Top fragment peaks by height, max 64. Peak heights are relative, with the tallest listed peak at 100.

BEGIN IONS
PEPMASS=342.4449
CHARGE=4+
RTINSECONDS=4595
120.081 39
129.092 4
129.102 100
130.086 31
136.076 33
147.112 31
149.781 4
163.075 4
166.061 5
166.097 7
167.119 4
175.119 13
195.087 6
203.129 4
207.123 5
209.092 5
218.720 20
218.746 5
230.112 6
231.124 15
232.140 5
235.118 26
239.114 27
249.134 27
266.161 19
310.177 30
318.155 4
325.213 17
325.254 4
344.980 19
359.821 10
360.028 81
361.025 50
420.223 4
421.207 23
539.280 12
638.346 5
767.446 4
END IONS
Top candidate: KHTPHKVTQYK
Match probability: 0.99
Elemental formula: C62H99N19O16 | Calculated mass: 1365.7517 Da | Precursor mass error: -0.9 ppm | Matched intensity: 45% | Cleavages seen: 5 of 10 | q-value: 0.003 | Order not shown by the fragments: K1-H2, T3-K6, T8-Q9
Assigned peaks: y1 (147.11), y2 (310.18), y4 (539.28), y5 (638.35), b2 (266.16), y1-H2O (129.10), y1-NH3 (130.09), y3-H2O (420.22), y3-NH3 (421.21), b2-NH3 (249.13), imm Y (136.08)

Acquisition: Protease: trypsin. Setup: Q Exactive, HCD.